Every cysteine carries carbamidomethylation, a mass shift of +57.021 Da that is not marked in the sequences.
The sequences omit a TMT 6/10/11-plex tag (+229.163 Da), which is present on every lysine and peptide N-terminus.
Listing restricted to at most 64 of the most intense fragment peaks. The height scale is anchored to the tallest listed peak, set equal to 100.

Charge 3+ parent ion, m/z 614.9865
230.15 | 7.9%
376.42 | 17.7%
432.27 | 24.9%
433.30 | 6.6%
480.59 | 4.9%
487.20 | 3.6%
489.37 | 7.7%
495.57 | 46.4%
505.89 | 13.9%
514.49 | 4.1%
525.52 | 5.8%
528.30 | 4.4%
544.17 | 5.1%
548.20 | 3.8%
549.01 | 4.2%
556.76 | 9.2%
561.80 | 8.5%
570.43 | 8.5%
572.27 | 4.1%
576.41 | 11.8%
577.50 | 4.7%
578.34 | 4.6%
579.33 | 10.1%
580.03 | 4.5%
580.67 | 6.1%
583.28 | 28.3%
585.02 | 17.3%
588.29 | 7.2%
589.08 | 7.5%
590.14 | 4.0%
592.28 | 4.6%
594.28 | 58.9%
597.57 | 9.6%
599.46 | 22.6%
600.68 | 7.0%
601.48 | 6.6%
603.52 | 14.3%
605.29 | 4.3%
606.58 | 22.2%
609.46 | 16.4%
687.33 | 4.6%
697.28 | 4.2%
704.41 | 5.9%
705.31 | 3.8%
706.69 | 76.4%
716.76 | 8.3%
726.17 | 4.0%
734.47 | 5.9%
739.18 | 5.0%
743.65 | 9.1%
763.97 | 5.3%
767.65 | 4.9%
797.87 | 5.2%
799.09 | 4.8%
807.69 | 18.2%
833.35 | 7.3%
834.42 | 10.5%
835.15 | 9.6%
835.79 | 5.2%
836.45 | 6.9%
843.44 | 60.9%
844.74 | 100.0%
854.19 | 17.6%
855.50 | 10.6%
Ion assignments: 376.42 (y1), 432.27 (b2), 433.30 (b2 13C), 489.37 (y2), 495.57 (y6++), 505.89 (b6++), 570.43 (b7++), 576.41 (y3), 577.50 (y3 13C), 579.33 (b3), 704.41 (y4), 706.69 (y9++), 734.47 (b10++), 763.97 (y10++)
Possible sequences: {"SDFCDREQSLK": "high"}
Chemical formula: C72[13C]8H129N19[15N]2O26S; Monoisotopic mass: 1841.9347 Da; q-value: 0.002; Source protein: Semaphorin-4D (SEMA4D, Q92854); Precursor neutral mass: 1841.938 Da; Stretches of unproven order: C4-D5

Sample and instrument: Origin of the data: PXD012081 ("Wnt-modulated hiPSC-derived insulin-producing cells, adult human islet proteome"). Sample source (organism): Homo sapiens. Conditions of this sample: run type: fraction series; material: hiPSC-derived pancreatic endocrine cells and adult pancreatic islets (mixed in TMT pool); extract: basic pH reversed-phase peptide fraction. The sample was digested using trypsin. Spectra were acquired by CID fragmentation; the instrument was Orbitrap Fusion. Expect fragment mass errors of up to 0.5 m/z.